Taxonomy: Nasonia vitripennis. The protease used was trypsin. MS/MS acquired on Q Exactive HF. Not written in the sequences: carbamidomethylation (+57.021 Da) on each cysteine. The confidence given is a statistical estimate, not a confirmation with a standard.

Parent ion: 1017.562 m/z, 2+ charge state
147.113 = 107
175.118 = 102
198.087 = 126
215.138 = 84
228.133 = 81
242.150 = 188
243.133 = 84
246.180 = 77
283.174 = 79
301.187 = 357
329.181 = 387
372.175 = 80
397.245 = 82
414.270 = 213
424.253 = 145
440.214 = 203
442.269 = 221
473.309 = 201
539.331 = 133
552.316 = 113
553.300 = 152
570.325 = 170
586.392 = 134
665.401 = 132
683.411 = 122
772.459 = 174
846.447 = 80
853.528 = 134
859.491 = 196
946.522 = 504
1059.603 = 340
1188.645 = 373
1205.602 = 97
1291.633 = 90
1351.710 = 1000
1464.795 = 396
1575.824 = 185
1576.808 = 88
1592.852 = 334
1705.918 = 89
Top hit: GTGLIQIYELSSGEINLVK
ID confidence: 0.99
Mods: none; Calculated mass: 2033.1045 Da; Matched intensity: 85%; Cleavages seen: 13 of 18; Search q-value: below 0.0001; Protein: Dynein axonemal assembly factor 10 (100116282, A0A7M7M702); Taxon: Nasonia vitripennis; Residues the ladder does not order: G1-L4, G13-E14, N16-L17
Fragment matches: 147.113 -> y1, 198.087 -> b3-H2O, 215.138 -> internal-EL-CO, 228.133 -> internal-IN, 242.150 -> internal-IQ, 243.133 -> internal-EL, 246.180 -> y2, 301.187 -> a4, 329.181 -> b4, 414.270 -> a5, 424.253 -> b5-H2O, 442.269 -> b5, 473.309 -> y4, 552.316 -> b6-H2O, 553.300 -> b6-NH3, 570.325 -> b6, 586.392 -> y5, 665.401 -> b7-H2O, 683.411 -> b7, 772.459 -> y7, 859.491 -> y8, 946.522 -> y9, 1059.603 -> y10, 1188.645 -> y11, 1351.710 -> y12, 1464.795 -> y13, 1575.824 -> y14-NH3, 1592.852 -> y14, 1705.918 -> y15